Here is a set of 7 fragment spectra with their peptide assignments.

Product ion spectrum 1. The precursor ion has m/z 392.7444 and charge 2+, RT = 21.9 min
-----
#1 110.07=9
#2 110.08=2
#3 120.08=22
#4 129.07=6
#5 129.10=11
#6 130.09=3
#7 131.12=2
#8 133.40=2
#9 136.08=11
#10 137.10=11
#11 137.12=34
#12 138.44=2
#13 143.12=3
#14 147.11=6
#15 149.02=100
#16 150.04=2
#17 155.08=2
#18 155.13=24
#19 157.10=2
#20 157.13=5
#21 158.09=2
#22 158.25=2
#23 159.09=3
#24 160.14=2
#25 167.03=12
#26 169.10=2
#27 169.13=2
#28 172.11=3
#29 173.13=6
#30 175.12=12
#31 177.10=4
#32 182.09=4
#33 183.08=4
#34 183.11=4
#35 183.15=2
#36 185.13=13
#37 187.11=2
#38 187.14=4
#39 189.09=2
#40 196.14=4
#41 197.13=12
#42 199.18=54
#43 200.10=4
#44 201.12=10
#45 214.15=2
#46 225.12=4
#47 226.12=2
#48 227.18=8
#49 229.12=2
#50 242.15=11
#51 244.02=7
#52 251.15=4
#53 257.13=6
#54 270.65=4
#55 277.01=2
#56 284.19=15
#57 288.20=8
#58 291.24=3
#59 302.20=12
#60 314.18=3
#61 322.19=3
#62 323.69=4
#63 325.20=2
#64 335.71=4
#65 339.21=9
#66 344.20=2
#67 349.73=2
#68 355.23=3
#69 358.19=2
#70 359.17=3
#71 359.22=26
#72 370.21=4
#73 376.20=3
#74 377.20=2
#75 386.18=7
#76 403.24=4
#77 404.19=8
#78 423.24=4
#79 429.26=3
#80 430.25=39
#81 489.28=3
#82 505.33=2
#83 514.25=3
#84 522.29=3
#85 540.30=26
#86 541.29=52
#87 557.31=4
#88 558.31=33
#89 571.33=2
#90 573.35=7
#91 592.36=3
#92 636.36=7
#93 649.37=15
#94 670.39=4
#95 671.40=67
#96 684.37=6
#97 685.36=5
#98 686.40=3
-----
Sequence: ILQAGFK(+8)
Assignment confidence: 99%
Next best: nothing close
Modifications: a heavy SILAC label on K7
Elemental formula: C31[13C]6H61N7[15N]2O9
Cleavages seen: 6 of 6
Neutral mass: 783.474 Da
Fragment ions:
immonium F 120.08
y1-H2O+ 137.12
y1+ 155.13
a2+ 199.18
b2+ 227.18
internal-QAG 257.13
y2+ 302.20
b3+ 355.23
y3+ 359.22
internal-LQAG 370.21
internal-QAGF 404.19
y4+ 430.25
y5-NH3+ 541.29
y5+ 558.31
y6+ 671.40

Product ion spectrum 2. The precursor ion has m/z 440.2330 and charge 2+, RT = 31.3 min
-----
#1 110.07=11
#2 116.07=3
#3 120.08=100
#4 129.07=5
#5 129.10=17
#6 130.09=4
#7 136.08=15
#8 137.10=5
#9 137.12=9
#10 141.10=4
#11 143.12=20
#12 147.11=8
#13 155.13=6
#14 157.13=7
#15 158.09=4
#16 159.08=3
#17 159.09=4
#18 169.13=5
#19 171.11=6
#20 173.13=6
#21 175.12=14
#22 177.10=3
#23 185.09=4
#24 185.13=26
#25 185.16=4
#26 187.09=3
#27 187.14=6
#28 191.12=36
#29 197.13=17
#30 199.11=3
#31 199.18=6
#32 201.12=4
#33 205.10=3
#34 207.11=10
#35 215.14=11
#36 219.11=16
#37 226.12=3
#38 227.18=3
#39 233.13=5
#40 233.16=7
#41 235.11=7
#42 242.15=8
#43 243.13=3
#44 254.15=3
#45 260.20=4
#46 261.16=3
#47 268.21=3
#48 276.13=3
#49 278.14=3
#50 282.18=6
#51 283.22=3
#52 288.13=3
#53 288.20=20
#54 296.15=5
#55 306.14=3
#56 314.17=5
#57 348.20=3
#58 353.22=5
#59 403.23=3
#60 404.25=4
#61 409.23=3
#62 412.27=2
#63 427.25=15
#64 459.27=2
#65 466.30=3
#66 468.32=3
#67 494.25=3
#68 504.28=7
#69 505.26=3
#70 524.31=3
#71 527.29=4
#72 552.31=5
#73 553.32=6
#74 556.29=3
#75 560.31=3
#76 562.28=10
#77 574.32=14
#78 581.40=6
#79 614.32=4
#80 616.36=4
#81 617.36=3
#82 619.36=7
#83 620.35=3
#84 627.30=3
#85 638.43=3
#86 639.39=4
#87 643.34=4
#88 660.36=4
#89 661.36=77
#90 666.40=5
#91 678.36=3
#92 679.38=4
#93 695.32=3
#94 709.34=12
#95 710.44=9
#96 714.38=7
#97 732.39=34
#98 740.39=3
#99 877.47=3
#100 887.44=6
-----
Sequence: FASFIER(+10)
Assignment confidence: 99%
Next best: nothing close
Modifications: a heavy SILAC label on R7
Elemental formula: C35[13C]6H60N6[15N]4O11
Cleavages seen: 6 of 6
Neutral mass: 878.451 Da
Fragment ions:
immonium F 120.08
internal-AS 159.08
y1+ 185.13
a2+ 191.12
internal-SF-CO 207.11
internal-IE-CO 215.14
b2+ 219.11
internal-FI-CO 233.16
internal-SF 235.11
internal-IE 243.13
internal-FI 261.16
b3-H2O+ 288.13
b3+ 306.14
y2+ 314.17
y3+ 427.25
y4+ 574.32
y5-H2O+ 643.34
y5+ 661.36
y6-H2O+ 714.38
y6+ 732.39

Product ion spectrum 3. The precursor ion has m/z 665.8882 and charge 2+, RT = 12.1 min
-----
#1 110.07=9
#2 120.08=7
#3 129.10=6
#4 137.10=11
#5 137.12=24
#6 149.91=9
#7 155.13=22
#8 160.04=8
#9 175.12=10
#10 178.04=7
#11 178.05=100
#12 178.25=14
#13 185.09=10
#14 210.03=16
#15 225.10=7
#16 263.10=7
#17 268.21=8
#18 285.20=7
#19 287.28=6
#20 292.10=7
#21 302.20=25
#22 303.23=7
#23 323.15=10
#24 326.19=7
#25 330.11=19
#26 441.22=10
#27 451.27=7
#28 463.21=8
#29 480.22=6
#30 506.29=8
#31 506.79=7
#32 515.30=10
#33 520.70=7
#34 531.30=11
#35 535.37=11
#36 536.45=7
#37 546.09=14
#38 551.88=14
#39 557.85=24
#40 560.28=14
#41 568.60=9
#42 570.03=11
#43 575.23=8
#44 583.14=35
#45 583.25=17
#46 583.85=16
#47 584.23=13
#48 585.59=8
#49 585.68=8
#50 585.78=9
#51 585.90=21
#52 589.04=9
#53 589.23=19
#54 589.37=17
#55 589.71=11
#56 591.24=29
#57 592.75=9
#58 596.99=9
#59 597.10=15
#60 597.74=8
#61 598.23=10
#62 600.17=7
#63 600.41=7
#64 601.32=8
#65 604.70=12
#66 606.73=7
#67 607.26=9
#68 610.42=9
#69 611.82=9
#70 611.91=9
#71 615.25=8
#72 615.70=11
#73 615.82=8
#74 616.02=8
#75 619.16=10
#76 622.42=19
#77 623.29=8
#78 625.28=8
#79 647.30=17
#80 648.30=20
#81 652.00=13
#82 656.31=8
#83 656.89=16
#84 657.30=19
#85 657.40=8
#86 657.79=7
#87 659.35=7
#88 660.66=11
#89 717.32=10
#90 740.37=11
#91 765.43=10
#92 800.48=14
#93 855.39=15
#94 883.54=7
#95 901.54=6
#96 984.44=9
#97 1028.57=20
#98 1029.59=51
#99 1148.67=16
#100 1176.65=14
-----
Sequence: K(+8)R(+10)PETVATQFK(+8)
Assignment confidence: 98%
Next best: nothing close
Modifications: a heavy SILAC label on K1, a heavy SILAC label on R2 and a heavy SILAC label on K11
Elemental formula: C40[13C]18H97N9[15N]8O17
Cleavages seen: 5 of 10
Neutral mass: 1329.762 Da
Fragment ions:
immonium F 120.08
y1-H2O+ 137.12
y1+ 155.13
y2+ 302.20
b2+ 303.23
b8++ 451.27
b9-H2O++ 506.29
b9-NH3++ 506.79
b9++ 515.30
y4+ 531.30
prec-H2O++ 656.89
b7+ 800.48
b8+ 901.54
y9+ 1028.57
b9+ 1029.59
b10+ 1176.65

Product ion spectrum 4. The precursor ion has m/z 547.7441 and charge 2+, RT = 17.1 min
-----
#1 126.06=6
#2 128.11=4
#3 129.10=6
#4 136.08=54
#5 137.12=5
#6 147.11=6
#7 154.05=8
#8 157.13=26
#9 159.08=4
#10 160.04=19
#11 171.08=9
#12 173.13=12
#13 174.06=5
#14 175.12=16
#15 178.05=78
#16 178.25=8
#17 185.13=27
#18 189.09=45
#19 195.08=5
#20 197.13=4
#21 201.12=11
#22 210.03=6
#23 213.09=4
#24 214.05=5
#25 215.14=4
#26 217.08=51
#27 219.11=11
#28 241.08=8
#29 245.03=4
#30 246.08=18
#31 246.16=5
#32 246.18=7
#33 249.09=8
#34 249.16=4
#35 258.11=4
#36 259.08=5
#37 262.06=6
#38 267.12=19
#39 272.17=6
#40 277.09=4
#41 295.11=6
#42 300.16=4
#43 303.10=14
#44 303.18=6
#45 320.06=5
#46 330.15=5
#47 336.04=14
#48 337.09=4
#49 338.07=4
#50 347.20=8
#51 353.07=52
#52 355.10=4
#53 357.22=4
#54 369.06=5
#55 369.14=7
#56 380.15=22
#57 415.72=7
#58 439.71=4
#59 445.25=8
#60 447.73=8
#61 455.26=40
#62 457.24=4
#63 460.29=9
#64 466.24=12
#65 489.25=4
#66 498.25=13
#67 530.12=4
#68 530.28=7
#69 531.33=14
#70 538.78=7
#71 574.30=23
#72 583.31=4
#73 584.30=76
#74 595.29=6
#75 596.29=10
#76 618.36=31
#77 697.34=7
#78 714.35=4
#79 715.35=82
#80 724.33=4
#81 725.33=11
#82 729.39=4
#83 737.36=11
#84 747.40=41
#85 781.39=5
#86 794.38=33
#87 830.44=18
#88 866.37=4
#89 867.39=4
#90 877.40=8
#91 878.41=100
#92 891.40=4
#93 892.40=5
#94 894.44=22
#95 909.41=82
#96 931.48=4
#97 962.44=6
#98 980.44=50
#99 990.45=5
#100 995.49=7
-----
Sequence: SEYMEGNVR(+10)
Assignment confidence: 99%
Next best: nothing close
Modifications: a heavy SILAC label on R9
Elemental formula: C38[13C]6H69N9[15N]4O17S
Cleavages seen: 5 of 8
Neutral mass: 1093.474 Da
Fragment ions:
immonium Y 136.08
y1+ 185.13
a2+ 189.09
b2+ 217.08
b3+ 380.15
y7++ 439.71
y4+ 455.26
y5+ 584.30
y6-H2O+ 697.34
y6+ 715.35
y7+ 878.41

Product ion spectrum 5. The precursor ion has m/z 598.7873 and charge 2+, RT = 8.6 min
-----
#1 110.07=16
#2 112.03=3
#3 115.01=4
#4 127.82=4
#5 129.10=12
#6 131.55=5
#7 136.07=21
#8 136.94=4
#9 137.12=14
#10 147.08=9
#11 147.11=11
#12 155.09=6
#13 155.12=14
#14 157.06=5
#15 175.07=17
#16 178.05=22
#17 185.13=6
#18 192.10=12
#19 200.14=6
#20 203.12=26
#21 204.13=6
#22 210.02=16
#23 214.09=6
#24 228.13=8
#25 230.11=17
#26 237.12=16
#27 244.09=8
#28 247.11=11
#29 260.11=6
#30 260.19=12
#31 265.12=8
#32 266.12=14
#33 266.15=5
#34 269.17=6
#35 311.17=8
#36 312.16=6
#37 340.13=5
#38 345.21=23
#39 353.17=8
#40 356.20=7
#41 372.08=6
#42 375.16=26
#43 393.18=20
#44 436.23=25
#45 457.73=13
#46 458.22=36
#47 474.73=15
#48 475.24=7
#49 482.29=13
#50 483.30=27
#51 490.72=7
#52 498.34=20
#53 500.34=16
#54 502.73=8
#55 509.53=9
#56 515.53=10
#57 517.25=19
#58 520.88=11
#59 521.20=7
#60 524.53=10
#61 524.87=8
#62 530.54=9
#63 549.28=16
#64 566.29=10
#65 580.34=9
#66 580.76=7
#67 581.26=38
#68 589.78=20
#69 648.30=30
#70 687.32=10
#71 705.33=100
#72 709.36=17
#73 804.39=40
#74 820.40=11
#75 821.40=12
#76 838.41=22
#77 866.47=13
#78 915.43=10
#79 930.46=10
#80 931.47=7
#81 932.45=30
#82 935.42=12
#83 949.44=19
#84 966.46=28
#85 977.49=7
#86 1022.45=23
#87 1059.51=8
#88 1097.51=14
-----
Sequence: YTQVGPDHNR(+10)
Assignment confidence: 99%
Next best: nothing close
Modifications: a heavy SILAC label on R10
Elemental formula: C44[13C]6H75N13[15N]4O17
Cleavages seen: 7 of 9
Neutral mass: 1195.560 Da
Fragment ions:
immonium H 110.07
immonium Y 136.07
y1+ 185.13
a2+ 237.12
b2-H2O+ 247.11
b2+ 265.12
y6++ 353.17
b3-H2O+ 375.16
b3+ 393.18
y3+ 436.23
y8-H2O++ 457.73
y8-NH3++ 458.22
y9++ 517.25
prec-H2O++ 589.78
y5+ 648.30
y6-H2O+ 687.32
y6+ 705.33
y7+ 804.39
y8-NH3+ 915.43
y8+ 932.45

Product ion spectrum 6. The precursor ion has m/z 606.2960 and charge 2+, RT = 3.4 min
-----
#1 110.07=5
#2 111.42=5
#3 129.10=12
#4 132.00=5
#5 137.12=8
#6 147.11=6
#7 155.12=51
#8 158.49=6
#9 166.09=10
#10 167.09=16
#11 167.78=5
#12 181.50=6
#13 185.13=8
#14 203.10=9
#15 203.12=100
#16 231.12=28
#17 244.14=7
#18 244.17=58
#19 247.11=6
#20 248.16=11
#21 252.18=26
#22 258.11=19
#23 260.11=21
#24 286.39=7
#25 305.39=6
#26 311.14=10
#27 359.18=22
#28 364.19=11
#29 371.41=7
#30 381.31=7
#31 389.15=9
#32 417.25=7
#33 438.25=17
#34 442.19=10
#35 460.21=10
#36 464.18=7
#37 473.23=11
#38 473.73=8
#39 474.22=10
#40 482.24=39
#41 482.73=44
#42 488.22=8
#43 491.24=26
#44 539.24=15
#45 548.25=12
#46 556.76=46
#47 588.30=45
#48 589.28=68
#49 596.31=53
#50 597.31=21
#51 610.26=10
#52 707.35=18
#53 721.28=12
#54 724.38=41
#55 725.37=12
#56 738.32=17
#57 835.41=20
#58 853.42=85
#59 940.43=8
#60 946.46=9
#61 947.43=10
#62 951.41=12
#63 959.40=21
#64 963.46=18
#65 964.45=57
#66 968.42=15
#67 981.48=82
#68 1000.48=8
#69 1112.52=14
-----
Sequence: VMQEQGTH(cam)PK
Assignment confidence: 90%
Next best: nothing close
Modifications: carbamidomethylation on H8
Elemental formula: C50H82N16O17S
Cleavages seen: 8 of 9
Neutral mass: 1210.577 Da
Fragment ions:
immonium H 110.07
y1-H2O+ 129.10
y1+ 147.11
a2+ 203.12
b2+ 231.12
y2+ 244.17
internal-QE 258.11
internal-MQ 260.11
b3+ 359.18
internal-MQE 389.15
y3+ 438.25
y8-H2O++ 482.24
y8-NH3++ 482.73
b4+ 488.22
y8++ 491.24
y9-NH3++ 548.25
y9++ 556.76
y5+ 596.31
y6-NH3+ 707.35
y6+ 724.38
y7-H2O+ 835.41
y7+ 853.42
a8+ 940.43
y8-H2O+ 963.46
y8-NH3+ 964.45
b8+ 968.42
y8+ 981.48
y9+ 1112.52

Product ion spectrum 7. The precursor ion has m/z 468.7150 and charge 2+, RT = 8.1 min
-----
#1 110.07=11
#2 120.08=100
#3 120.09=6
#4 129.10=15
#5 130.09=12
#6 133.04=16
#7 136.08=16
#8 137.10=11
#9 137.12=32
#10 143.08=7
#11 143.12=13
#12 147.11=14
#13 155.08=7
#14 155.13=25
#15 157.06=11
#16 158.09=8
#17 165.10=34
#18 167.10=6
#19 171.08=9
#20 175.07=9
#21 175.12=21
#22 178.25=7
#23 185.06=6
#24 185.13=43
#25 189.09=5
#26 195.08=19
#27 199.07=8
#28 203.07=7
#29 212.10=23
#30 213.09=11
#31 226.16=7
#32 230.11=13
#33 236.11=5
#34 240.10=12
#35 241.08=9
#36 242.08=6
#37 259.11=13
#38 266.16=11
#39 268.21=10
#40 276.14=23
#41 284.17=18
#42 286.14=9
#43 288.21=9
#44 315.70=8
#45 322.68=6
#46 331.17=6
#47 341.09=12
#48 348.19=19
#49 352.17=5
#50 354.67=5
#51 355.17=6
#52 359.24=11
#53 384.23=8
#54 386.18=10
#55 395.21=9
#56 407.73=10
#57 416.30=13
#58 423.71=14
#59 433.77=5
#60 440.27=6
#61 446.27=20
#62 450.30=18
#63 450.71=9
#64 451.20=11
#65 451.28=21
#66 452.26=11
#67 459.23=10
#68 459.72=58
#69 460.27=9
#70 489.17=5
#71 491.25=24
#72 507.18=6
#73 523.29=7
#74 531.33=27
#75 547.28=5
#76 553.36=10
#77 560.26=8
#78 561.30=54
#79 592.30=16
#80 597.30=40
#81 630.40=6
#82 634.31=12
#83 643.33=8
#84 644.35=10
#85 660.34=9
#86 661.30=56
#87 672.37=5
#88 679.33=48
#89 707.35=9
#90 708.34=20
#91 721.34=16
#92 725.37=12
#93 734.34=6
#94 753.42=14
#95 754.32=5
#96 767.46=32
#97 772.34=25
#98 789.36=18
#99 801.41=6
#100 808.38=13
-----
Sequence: FQTM(ox)EEK(+8)
Assignment confidence: 99%
Next best: nothing close
Modifications: oxidation on M4 and a heavy SILAC label on K7
Elemental formula: C33[13C]6H61N7[15N]2O15S
Cleavages seen: 5 of 6
Neutral mass: 935.415 Da
Fragment ions:
immonium F 120.08
y1-H2O+ 137.12
y1+ 155.13
b2-NH3+ 259.11
y2-H2O+ 266.16
b2+ 276.14
y2+ 284.17
y6-H2O++ 386.18
y3-H2O+ 395.21
prec-H2O++ 459.72
internal-TM(ox)EE 507.18
y4+ 560.26
y5-CH4SO+ 597.30
y5+ 661.30
y6-CH4SO+ 725.37
y6-NH3+ 772.34
y6+ 789.36

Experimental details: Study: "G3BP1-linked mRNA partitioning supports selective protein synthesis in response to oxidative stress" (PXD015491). Sampled organism(s): Homo sapiens. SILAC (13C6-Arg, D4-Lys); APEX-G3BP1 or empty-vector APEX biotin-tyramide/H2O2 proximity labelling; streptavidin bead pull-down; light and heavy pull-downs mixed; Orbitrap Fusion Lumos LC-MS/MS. Experimental condition: strain: PC-3; material: cells; extract: streptavidin pull-down of APEX-biotinylated proteins; silac mix: light empty-vector APEX control and heavy APEX-G3BP1. Cleaved with trypsin. Data were collected with HCD fragmentation on Orbitrap Fusion Lumos.